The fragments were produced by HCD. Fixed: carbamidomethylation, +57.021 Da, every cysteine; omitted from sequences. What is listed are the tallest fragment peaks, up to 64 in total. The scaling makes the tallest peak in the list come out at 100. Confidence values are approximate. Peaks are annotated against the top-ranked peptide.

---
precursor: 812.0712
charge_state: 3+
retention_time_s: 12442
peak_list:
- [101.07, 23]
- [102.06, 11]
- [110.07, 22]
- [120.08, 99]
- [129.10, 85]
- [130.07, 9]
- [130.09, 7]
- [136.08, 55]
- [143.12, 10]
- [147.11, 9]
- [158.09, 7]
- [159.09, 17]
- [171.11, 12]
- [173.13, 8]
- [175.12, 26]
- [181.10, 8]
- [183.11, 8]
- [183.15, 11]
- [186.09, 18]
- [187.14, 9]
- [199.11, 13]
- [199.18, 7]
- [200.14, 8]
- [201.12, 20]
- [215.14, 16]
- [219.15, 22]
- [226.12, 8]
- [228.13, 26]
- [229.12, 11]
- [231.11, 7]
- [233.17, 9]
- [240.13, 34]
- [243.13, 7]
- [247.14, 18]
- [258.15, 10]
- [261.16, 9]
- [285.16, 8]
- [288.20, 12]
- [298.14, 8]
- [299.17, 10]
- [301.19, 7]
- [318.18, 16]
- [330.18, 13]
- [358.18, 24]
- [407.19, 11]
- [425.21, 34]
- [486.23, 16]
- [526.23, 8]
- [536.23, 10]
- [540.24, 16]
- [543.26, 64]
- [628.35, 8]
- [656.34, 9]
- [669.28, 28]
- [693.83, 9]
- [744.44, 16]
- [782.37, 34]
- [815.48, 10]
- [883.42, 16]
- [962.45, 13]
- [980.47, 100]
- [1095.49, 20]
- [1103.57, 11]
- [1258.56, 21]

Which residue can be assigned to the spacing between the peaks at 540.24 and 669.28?
The separation is 129.04, consistent with glutamate (E) at residue mass 129.04.

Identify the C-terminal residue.
The residue is arginine (R).

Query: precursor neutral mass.
Mass (neutral) 2433.192 Da, computed as (m/z − 1.00728) × 3.

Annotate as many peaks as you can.
175.12 y1, 425.21 y3, 540.24 y4, 669.28 y5, 782.37 y6, 883.42 y7, 980.47 y8, 1095.49 y9, 1258.56 y10, 693.83 y11++, 158.09 y1-NH3, 962.45 y8-H2O, 358.18 b3-NH3, 486.23 b4-NH3, 543.26 b5-NH3, 656.34 b6-NH3, 101.07 a1, 143.12 internal GI-CO, 171.11 internal GI, 181.10 internal PT-H2O, 186.09 internal QG, 187.14 internal TI-CO, 199.11 internal PT, 200.14 internal VQ-CO, 201.12 internal VE-CO, 215.14 internal TI, 219.15 internal FV-CO, 228.13 internal VQ, 229.12 internal VE, 233.17 internal IF-CO, 240.13 internal EK-H2O, 243.13 internal IE, 247.14 internal FV, 258.15 internal EK, 261.16 internal IF, 285.16 internal VQG, 299.17 internal QGI, 318.18 internal GIF, 407.19 internal KYD, 536.23 internal EKYD, 102.06 immonium E, 120.08 immonium F, 136.08 immonium Y

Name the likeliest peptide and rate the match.
QFVQGIFVEKYDPTIEDSYR
Reliability: secure
Close rivals: n/a